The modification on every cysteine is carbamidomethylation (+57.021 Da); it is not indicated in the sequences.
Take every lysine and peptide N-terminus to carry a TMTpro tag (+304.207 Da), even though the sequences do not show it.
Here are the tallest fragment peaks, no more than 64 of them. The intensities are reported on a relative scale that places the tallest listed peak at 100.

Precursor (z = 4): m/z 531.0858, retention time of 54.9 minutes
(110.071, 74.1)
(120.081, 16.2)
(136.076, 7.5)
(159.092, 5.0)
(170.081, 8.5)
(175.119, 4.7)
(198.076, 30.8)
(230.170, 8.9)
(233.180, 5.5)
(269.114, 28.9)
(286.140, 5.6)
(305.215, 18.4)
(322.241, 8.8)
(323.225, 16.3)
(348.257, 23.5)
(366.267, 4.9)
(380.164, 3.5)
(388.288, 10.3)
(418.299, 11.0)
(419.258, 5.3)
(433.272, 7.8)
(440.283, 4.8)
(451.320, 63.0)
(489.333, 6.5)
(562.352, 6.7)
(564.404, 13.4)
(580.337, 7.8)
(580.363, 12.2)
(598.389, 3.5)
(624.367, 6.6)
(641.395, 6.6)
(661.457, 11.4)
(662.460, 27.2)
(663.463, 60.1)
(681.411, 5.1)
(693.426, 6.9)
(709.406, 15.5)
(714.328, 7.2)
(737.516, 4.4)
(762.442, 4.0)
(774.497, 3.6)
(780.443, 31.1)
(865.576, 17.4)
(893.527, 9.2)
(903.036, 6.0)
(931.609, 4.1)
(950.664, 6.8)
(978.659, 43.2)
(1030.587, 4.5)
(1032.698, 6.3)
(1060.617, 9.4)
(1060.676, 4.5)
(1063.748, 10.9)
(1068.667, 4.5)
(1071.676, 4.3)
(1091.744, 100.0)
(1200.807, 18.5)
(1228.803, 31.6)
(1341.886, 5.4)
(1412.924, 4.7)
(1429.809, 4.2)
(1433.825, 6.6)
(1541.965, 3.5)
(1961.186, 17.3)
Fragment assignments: 110.07 immonium H | 305.22 intact tag | 451.32 y1 | 562.35 y2-H2O | 580.36 y2 | 709.41 y3 | 737.52 b1 | 780.44 y4 | 865.58 b2 | 893.53 y5 | 950.66 a3 | 978.66 b3 | 1030.59 y6 | 1063.75 a4 | 1091.74 b4 | 1200.81 a5 | 1228.80 b5 | 1341.89 b6 | 1412.92 b7 | 1541.97 b8
Peptide matches:
1) KQLLHLAEEK	0.99
Modified residues: only the fixed ones | Elemental formula: C78[13C]21H168N18[15N]6O25 | Monoisotopic mass: 2120.3139 Da | Precursor error: +0.1 ppm | Matched intensity: 51% | Bonds covered: 9 of 9 | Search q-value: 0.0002 | Neutral mass: 2120.314 Da | Residues the ladder does not order: none

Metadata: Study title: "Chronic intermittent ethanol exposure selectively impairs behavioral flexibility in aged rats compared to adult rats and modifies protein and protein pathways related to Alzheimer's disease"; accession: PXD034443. Taxon: Rattus norvegicus. Conditions of this sample: material: hippocampus; time: aged (70 weeks old at start); tmt mix: ethanol gavage and water gavage rats; fraction: 14. Proteins were proteolysed with trypsin. Which instrument? Q Exactive HF.